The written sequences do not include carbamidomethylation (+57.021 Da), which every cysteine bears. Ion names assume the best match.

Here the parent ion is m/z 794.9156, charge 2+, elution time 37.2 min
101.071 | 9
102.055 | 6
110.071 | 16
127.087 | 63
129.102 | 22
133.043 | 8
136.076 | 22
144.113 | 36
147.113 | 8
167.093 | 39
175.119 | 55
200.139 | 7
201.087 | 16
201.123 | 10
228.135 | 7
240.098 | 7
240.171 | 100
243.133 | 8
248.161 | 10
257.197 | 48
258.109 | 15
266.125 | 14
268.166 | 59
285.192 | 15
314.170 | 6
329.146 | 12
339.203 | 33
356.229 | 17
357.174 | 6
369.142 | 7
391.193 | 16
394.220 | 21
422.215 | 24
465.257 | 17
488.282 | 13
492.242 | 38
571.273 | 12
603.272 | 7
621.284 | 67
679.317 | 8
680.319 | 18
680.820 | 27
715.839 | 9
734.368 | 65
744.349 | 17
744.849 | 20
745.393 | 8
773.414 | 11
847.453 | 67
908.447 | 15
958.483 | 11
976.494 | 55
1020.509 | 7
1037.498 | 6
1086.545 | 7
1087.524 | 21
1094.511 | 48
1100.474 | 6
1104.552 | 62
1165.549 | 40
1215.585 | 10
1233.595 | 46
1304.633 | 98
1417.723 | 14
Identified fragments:
- 101.07: imm Q
- 102.06: imm E
- 144.11: a1
- 175.12: y1
- 201.09: internal-AE
- 240.10: internal-EQ-H2O
- 243.13: internal-EL
- 257.20: a2
- 258.11: internal-EQ
- 268.17: b2-NH3
- 285.19: b2
- 314.17: internal-LAE
- 329.15: internal-AEQ
- 339.20: b3-NH3
- 356.23: b3
- 391.19: y3
- 492.24: y4
- 603.27: y5-H2O
- 621.28: y5
- 734.37: y6
- 847.45: y7
- 958.48: y8-H2O
- 976.49: y8
- 1086.55: y9-H2O
- 1087.52: y9-NH3
- 1104.55: y9
- 1215.59: y10-H2O
- 1233.60: y10
- 1304.63: y11
- 1417.72: y12
Leading candidate: (carb)-KLAEQELIETSER - 99%
PTMs: carbamylation on the N-terminus; Error: +3.9 ppm; Matched intensity: 58%; Bond coverage: 11 of 12; Neutral mass: 1587.817 Da; Residues the ladder does not order: S11-E12

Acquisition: The sample was prepared from Homo sapiens. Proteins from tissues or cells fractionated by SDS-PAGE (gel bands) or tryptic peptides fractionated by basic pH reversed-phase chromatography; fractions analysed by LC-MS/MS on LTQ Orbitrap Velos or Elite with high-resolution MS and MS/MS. Sample details: clinical group: histologically normal; time: adult; material: esophagus; extract: basic reversed-phase peptide fractionation; method: basic reversed-phase fractionation, LTQ Orbitrap Velos; fraction: 11. Enzyme: trypsin. Note that fragmentation was by HCD.